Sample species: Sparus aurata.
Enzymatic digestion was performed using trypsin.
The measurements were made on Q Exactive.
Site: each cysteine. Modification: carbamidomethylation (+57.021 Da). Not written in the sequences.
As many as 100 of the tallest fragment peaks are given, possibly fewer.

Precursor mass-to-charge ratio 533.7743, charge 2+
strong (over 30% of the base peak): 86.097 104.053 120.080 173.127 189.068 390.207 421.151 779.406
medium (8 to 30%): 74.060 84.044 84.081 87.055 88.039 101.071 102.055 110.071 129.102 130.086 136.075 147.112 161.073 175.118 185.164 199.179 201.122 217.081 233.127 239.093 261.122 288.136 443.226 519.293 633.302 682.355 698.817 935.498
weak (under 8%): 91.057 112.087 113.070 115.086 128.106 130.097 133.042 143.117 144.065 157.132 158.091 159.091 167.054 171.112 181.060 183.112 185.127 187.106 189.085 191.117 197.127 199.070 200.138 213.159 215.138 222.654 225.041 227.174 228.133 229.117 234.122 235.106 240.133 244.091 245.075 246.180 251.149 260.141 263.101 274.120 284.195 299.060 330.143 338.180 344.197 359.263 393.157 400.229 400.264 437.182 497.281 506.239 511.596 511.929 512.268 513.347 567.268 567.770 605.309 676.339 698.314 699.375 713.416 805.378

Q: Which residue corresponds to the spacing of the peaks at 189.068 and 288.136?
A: A gap of 99.068 fits valine (V), residue mass 99.068.

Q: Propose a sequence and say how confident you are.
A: MGVPYCIVK
Confidence: almost certain, 99%
Lower-ranked matches: n/a

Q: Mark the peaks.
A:
| m/z | ion |
|---|---|
| 189.068 | b2 |
| 86.097 | immonium L/I |
| 779.406 | y6 |
| 104.053 | immonium M |
| 421.151 | int. PYC |
| 390.207 | y6 2+ |
| 129.102 | y1-H2O |
| 136.075 | immonium Y |
| 288.136 | b3 |
| 147.112 | y1 |
| 84.081 | immonium K-NH3 |
| 519.293 | y4 |
| 161.073 | a2 |
| 682.355 | y5 |
| 130.086 | y1-NH3 |
| 633.302 | int. PYCIV |
| 233.127 | int. PY-CO |
| 185.164 | int. IV-CO |
| 935.498 | y8 |
| 261.122 | int. PY |
| 260.141 | a3 |
| 246.180 | y2 |
| 274.120 | int. CI |
| 213.159 | int. IV |
| 197.127 | int. VP |
| 437.182 | int. YCI |
| 359.263 | y3 |
| 133.042 | immonium C(cam) |

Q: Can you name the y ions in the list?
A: y1, y2, y3, y4, y5, y6 and y8.

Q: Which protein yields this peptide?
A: 60S ribosomal protein L7a (RPL7A, A0A671W8S7), residues 177 to 185.

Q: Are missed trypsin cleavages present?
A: Zero.

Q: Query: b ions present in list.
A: b2 and b3.